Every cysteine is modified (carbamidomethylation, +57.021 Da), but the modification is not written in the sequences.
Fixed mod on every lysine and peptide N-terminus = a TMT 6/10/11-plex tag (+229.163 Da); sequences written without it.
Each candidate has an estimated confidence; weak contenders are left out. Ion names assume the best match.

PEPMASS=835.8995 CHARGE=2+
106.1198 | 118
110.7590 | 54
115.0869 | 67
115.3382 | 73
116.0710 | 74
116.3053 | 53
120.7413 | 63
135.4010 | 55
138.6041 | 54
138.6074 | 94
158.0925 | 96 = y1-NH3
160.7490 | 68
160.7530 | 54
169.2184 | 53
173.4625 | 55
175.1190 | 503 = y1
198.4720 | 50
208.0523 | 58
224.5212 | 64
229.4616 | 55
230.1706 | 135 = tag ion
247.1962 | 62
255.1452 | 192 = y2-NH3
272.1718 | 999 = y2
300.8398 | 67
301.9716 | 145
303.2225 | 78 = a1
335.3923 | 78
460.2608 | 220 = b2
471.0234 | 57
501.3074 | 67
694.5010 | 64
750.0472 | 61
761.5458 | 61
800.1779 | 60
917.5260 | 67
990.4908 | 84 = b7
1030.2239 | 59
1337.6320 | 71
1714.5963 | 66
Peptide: TELSQSDM(ox)FDPR
Chance of being right: 0.90
Not ruled out: n/a
Elemental formula: C67[13C]4H112N17[15N]O26S; Theoretical neutral mass: 1669.7820 Da; Matched intensity: 52%; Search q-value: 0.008; From protein: Eukaryotic peptide chain release factor subunit 1 (eRF1, Q9VPH7); Observed mass: 1669.784 Da; Stretches of unproven order: T1-E2, L3-D7, M8-D10

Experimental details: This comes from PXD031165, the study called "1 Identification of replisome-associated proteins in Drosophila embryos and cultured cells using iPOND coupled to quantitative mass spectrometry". The biological material was derived from Drosophila melanogaster. Digestion: trypsin. MS/MS fragmentation: HCD.